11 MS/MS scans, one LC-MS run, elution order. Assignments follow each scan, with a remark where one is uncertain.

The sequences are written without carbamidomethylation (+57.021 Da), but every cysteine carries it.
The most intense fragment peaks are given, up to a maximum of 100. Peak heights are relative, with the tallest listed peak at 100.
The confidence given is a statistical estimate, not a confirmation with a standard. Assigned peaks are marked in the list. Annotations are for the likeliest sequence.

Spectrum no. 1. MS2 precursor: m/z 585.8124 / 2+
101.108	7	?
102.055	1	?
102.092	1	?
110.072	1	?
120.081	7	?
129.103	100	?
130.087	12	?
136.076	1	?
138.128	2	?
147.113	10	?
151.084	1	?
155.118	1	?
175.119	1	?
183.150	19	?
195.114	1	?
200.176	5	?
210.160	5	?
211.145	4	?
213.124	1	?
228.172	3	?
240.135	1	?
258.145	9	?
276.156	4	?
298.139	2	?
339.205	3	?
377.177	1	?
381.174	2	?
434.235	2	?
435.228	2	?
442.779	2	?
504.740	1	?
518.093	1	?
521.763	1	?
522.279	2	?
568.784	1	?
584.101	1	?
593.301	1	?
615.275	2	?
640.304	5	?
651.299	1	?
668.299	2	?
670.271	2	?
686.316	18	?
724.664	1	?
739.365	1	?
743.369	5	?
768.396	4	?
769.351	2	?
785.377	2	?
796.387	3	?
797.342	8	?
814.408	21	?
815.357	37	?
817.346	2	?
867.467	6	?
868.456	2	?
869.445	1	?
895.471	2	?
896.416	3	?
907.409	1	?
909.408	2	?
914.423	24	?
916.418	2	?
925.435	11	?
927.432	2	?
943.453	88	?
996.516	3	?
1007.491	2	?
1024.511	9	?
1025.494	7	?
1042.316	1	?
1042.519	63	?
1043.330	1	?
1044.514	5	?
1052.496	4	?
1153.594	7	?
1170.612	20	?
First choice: no confident match

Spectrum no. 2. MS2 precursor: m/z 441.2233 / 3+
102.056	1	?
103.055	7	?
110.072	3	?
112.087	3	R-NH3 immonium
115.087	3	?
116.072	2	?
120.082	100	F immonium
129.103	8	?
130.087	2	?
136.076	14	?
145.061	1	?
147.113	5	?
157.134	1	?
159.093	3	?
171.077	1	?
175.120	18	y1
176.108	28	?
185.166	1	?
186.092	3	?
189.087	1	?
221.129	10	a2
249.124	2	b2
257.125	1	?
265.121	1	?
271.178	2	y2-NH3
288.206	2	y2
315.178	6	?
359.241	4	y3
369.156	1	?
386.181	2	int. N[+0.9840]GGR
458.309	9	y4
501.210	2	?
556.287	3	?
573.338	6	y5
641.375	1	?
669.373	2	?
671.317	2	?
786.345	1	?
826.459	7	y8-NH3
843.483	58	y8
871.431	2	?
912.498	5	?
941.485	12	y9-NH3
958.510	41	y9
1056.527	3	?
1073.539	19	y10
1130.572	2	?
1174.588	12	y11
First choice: FTDN[+0.9840]GGRDVALR (99%)

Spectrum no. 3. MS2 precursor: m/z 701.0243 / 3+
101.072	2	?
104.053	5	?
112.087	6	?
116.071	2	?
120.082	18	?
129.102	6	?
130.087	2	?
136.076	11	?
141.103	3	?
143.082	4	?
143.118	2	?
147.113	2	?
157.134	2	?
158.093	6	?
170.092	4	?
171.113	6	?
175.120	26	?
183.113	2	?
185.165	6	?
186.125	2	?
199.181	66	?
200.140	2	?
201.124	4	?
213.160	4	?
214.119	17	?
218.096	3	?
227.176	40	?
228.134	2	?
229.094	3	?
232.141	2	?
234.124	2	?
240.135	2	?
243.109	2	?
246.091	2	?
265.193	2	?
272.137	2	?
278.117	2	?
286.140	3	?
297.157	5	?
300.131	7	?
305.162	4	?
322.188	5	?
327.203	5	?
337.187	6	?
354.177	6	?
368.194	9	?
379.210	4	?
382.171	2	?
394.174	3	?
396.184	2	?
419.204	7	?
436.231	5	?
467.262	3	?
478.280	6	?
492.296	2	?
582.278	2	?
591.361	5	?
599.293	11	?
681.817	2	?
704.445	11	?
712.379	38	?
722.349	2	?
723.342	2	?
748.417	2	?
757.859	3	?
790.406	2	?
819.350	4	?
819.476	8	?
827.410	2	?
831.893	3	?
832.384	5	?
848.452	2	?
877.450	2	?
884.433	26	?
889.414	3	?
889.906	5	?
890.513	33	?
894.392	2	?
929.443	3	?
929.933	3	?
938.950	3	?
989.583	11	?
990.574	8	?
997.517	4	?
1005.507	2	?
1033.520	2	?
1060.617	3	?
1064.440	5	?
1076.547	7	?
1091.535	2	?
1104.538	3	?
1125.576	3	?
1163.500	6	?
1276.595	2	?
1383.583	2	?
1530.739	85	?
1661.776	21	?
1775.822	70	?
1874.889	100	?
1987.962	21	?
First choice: no confident match

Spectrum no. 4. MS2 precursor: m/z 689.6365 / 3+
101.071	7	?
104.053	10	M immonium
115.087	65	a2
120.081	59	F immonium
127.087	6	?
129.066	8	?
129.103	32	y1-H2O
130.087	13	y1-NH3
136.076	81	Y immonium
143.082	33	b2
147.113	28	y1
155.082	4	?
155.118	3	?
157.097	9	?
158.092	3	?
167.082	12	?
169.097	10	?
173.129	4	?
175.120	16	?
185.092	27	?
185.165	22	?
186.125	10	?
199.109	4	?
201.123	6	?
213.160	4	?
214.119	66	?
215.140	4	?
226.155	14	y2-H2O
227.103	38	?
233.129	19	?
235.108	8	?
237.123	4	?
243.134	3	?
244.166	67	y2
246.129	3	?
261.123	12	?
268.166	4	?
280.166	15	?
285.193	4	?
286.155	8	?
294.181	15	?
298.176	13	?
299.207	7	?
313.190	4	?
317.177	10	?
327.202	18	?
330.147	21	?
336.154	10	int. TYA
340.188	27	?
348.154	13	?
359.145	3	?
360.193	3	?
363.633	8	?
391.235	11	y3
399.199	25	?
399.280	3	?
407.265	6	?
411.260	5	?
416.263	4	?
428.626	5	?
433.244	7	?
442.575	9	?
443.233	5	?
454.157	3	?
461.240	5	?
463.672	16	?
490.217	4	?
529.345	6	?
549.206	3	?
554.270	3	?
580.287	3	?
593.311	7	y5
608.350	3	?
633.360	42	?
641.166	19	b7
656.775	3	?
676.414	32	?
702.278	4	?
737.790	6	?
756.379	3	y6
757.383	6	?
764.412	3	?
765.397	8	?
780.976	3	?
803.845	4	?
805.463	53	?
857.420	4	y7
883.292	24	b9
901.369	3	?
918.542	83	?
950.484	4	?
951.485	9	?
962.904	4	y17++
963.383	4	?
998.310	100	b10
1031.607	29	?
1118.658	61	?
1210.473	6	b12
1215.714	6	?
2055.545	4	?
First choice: AAGAGDCIEDVLTYAMFPK + a calcium ion in place of two protons (+37.947 Da) (site open) (90%)

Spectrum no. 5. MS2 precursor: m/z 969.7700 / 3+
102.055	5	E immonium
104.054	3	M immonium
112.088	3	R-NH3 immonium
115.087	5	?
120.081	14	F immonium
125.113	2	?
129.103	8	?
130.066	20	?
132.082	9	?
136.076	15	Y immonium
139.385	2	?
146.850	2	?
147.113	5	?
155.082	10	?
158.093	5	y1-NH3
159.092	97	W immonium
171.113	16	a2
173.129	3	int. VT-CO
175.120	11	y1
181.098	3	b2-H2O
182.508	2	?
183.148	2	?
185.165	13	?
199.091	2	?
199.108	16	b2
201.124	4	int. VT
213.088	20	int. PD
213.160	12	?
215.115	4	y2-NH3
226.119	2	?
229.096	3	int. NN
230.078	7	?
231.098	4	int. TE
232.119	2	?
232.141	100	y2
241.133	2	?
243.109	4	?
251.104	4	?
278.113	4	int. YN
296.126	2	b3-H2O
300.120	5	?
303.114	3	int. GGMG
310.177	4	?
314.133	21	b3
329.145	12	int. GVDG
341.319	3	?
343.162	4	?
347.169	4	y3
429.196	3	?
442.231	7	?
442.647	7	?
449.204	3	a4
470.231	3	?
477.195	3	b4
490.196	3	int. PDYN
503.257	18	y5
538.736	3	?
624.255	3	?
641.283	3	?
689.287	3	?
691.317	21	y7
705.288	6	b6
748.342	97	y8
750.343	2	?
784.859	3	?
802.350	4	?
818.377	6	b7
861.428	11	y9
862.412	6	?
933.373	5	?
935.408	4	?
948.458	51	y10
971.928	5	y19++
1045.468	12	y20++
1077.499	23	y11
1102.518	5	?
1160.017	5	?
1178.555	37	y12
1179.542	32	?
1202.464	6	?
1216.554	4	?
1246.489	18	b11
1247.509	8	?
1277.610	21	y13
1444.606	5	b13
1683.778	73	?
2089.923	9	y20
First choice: TPDYNNLFSGDPTWVTESIGGMGVDGR with a sodium ion in place of a proton (+21.982 Da); the site is not settled (90%)

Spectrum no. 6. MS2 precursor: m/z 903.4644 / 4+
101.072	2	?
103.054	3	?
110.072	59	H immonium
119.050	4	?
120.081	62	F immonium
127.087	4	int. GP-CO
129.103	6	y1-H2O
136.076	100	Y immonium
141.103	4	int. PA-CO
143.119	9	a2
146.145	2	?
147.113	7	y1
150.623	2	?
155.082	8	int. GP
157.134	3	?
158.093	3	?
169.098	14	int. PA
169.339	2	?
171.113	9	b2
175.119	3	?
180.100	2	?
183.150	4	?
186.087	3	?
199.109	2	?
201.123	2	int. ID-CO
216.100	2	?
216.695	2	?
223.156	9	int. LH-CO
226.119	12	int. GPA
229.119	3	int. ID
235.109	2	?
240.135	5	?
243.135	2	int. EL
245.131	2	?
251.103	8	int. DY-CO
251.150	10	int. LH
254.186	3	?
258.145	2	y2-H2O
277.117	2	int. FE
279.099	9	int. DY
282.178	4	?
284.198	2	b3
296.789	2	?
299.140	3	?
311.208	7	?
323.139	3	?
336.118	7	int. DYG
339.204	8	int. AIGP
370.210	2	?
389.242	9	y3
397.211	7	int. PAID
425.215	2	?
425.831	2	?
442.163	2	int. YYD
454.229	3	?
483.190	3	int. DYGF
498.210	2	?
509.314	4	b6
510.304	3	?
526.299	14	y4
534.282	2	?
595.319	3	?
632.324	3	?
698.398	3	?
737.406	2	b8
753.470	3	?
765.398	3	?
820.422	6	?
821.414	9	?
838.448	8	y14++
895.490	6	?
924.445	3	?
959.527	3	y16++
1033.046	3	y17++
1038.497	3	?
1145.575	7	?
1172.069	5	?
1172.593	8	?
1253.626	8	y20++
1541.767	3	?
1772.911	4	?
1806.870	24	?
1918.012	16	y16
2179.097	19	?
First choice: VAIGPAIDYGFYYDFELPRPITDEDLLHIEK picked at isotope +1 (90%)

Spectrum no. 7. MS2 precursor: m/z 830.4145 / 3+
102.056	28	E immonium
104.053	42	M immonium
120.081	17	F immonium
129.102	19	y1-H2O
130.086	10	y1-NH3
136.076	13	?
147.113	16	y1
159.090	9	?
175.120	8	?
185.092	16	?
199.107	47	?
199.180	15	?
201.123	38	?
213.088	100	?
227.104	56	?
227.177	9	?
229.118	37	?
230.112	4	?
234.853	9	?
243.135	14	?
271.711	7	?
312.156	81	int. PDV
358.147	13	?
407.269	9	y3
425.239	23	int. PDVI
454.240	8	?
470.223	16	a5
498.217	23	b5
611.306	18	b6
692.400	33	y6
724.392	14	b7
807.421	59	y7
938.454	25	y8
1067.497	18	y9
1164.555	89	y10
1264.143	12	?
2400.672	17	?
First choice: ADPDVILLDLEMPEMN[+0.9840]GVEFLK (90%)

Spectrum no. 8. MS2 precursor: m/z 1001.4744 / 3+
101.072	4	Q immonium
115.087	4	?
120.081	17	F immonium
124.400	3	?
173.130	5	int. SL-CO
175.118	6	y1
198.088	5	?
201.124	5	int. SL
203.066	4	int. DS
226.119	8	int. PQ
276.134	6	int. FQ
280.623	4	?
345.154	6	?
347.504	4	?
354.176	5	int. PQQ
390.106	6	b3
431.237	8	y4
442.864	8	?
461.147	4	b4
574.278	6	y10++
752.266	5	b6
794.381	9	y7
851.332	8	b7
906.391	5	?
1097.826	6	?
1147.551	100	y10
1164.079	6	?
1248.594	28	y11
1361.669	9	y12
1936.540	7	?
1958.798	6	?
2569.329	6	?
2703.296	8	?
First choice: NCN[+0.9840]AQYVFQSLDSLLTPQQFSEAANR (45%); else N[+0.9840]CNAQYVFQSLDSLLTPQQFSEAANR (45%)
Same sequence; the site is what is uncertain.

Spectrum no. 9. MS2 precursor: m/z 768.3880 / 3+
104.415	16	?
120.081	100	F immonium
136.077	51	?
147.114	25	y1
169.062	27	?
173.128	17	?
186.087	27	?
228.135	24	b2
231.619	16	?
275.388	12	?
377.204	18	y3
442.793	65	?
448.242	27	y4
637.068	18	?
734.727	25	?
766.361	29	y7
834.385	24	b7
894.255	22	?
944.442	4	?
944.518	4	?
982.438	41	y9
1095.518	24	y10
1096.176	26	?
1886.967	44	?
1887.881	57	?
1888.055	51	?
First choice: INDVMNFM[+15.9949]LLLSEGNFATEK picked at isotope +1 (80%); else INDVM[+15.9949]NFMLLLSEGNFATEK picked at isotope +1 (5%); else something else (15%)
Same sequence; the site is what is uncertain.

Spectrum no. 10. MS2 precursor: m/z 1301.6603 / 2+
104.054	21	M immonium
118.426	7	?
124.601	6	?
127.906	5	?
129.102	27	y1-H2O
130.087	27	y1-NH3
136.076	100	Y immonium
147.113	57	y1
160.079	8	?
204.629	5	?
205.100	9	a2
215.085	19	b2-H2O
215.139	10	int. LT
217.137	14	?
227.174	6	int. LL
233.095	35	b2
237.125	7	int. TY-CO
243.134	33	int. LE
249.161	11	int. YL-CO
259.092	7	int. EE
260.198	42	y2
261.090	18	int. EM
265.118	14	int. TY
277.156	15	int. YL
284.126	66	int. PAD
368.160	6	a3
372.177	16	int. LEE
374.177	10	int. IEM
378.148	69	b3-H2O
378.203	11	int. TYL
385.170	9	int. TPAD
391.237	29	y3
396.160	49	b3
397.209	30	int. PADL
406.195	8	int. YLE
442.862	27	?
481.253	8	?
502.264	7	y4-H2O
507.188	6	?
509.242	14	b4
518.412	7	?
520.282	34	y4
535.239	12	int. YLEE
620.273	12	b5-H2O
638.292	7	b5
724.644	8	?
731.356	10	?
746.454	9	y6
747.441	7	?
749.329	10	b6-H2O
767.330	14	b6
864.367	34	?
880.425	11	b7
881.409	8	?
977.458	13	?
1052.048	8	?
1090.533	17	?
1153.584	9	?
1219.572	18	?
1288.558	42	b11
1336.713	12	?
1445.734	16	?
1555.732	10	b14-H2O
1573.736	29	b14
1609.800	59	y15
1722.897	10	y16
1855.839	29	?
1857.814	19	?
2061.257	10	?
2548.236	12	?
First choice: MTYLEELLGTDALTPADLIEMIK and a sodium ion in place of a proton (+21.982 Da), position not fixed by the fragments (90%)

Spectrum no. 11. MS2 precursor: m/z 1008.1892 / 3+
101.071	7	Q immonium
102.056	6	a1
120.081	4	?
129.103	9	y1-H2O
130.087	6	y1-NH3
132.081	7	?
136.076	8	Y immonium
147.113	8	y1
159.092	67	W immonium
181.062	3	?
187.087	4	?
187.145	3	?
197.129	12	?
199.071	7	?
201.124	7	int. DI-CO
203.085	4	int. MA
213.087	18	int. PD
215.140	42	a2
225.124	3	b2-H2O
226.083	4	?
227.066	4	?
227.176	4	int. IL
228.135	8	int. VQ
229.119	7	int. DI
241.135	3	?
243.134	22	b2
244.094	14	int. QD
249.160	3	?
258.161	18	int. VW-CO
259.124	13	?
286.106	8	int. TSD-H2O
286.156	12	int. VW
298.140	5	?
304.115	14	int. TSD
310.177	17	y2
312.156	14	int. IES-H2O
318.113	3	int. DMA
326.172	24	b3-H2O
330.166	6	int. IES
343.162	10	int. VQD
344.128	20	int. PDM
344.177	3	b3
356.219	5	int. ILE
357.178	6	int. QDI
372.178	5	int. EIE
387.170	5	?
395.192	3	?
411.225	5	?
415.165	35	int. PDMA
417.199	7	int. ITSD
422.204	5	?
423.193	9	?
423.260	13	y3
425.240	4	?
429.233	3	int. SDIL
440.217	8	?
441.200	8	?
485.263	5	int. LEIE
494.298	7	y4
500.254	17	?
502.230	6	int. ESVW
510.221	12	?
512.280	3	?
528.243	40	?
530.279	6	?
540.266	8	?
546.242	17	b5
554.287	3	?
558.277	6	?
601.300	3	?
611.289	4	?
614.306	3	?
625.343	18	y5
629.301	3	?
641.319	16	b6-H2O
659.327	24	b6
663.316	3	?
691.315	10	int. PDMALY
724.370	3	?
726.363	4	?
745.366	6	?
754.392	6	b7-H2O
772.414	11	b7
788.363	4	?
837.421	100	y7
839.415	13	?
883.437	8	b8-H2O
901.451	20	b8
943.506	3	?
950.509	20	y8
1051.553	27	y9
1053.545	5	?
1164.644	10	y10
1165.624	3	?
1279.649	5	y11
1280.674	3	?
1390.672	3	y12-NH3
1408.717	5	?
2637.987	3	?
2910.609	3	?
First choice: EITSDILEIESVWVQDITIPDMALYK picked at isotope +1 (95%)

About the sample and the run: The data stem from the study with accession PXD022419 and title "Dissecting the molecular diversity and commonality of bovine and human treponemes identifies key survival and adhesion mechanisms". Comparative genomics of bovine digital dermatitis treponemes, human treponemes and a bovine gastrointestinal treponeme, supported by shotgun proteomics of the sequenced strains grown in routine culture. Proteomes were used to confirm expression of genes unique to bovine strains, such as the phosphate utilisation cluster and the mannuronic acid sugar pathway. Conditions of this sample: material: cell pellet. The digest was prepared with trypsin. Acquired on Q Exactive.